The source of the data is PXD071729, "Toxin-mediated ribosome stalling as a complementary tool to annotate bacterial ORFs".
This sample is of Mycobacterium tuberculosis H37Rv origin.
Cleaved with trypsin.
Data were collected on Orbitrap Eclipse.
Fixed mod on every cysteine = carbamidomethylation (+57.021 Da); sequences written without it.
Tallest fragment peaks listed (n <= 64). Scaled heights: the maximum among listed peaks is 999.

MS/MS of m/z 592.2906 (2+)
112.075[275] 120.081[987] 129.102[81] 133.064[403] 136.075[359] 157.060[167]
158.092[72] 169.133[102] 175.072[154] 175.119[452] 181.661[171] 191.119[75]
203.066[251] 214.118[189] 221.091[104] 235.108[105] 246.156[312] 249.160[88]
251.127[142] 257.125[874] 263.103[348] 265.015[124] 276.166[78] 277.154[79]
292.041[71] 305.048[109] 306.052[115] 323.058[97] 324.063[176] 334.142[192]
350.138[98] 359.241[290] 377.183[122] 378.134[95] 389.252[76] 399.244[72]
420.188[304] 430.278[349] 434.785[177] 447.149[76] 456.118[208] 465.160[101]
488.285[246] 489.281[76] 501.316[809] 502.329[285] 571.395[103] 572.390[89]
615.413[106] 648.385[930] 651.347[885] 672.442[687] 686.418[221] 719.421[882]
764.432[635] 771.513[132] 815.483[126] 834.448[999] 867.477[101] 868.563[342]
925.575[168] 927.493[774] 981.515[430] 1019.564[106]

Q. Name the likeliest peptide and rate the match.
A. SDFDAFAAIAR
How sure: 99%

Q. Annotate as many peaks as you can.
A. 175.119 y1, 246.156 y2, 359.241 y3, 430.278 y4, 501.316 y5, 648.385 y6, 719.421 y7, 834.448 y8, 981.515 y9, 203.066 b2, 350.138 b3, 465.160 b4, 158.092 y1-NH3, 447.149 b4-H2O, 175.072 a2, 235.108 internal-DF-CO, 263.103 internal-DF, 334.142 internal-FDA, 120.081 imm(F)

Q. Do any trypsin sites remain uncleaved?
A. The peptide contains none.